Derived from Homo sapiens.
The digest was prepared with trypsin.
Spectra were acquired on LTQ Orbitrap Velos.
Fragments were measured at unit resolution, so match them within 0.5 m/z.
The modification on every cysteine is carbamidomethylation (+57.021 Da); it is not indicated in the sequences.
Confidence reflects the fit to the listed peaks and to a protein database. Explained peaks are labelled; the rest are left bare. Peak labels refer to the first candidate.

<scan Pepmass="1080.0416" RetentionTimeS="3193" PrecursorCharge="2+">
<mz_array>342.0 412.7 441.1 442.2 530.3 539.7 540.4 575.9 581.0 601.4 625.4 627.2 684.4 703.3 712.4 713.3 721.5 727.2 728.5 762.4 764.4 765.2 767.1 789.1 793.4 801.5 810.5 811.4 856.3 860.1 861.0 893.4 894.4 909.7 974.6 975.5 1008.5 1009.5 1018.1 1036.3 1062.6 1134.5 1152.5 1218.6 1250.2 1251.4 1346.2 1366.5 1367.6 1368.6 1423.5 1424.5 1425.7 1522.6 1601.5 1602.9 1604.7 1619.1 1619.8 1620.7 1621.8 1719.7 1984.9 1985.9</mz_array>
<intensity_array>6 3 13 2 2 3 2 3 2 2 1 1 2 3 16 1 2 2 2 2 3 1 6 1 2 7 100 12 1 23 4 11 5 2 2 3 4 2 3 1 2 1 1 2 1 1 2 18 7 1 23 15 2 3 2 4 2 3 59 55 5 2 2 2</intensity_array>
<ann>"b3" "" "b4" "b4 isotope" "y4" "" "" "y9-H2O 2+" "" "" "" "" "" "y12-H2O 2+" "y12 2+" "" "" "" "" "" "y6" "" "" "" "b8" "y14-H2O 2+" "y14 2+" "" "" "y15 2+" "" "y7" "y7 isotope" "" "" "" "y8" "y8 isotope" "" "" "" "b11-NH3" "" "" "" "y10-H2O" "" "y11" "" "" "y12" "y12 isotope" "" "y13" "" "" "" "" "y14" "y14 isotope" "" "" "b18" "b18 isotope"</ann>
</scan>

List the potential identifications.
[Gln->pyro-Glu]-QVMVVPVGPTCDEYAQKVR
Posterior probability: 99%

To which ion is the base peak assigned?
m/z: 810.5 | Ion: y14 2+ | Description: the last 14 residues (PVGPTCDEYAQKVR), charge 2+

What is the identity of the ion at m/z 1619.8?
At m/z 1619.8 the ion is y14, which denotes the last 14 residues (PVGPTCDEYAQKVR), charge 1+.